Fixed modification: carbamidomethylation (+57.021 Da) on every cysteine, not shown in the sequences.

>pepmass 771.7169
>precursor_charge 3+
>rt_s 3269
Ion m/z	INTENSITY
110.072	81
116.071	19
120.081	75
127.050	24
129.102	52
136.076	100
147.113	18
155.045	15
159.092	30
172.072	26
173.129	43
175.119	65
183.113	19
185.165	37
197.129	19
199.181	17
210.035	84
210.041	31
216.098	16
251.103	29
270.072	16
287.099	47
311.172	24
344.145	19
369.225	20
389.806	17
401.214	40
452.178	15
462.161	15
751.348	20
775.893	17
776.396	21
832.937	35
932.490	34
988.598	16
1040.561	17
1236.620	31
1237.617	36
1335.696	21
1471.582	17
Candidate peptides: {"GNDYSILNTVSENLTYKPER": 0.90}
Theoretical neutral mass: 2312.1285 Da; Error: +0.2 ppm; Share of listed intensity explained: 37%; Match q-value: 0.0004; Source protein: Argininosuccinate synthase (argG, Q8X9M0); Protein positions: 367-386; Organism: Escherichia coli; Precursor neutral mass: 2312.129 Da
Marked peaks: imm. Y = 136.08, b2-17 = 155.05, b2 = 172.07, y1 = 175.12, b3-17 = 270.07, b3 = 287.10, y3 = 401.21, y13^2 = 775.89, y6-17 = 776.40, y16^2 = 932.49, y10 = 1236.62, y10 isotope = 1237.62, y11 = 1335.70

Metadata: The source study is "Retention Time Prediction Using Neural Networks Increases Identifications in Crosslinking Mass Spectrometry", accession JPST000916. This sample is of Escherichia coli origin. Sample conditions: strain: K-12 BW25113; material: cell lysate (soluble high molecular weight proteome); treatment: crosslinked with disuccinimidyl suberate; extract: SEC fractions pooled, SCX and hSAX fractionation; fraction: SCX 18, hSAX 10. The proteins were cleaved with trypsin. The data come from Q Exactive.